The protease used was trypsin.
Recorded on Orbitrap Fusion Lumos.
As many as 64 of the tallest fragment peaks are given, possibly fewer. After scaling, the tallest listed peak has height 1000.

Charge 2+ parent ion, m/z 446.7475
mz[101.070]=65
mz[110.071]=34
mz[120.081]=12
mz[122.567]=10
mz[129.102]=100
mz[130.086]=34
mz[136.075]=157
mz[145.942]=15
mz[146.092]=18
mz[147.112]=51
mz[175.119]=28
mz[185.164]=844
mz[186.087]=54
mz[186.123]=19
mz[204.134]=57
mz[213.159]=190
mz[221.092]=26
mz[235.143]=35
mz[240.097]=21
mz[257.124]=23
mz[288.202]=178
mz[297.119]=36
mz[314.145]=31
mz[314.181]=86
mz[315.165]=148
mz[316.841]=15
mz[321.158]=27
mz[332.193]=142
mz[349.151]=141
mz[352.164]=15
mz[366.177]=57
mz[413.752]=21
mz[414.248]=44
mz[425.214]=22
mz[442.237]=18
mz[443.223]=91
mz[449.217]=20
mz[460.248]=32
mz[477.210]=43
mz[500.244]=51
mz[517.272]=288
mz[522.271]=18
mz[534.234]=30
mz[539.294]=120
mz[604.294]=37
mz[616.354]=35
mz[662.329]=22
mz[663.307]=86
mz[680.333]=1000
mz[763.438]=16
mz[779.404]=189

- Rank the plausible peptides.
  IVYGQQGK
Estimated confidence: firm

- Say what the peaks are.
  {"680.333": "y6", "185.164": "a2", "517.272": "y5", "213.159": "b2", "779.404": "y7", "136.075": "Y immonium", "315.165": "y3-NH3", "332.193": "y3", "349.151": "internal YGQ", "129.102": "y1-H2O", "443.223": "y4-NH3", "663.307": "y6-NH3", "314.181": "y3-H2O", "101.070": "Q immonium", "204.134": "y2", "186.087": "internal GQ", "147.112": "y1", "500.244": "y5-NH3", "477.210": "internal YGQQ", "130.086": "y1-NH3", "460.248": "y4", "314.145": "internal GQQ", "221.092": "internal YG", "257.124": "internal QQ", "186.123": "y2-H2O", "442.237": "y4-H2O"}

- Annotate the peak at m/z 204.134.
  m/z 204.134 corresponds to y2, i.e. the last 2 residues (GK), charge 1+.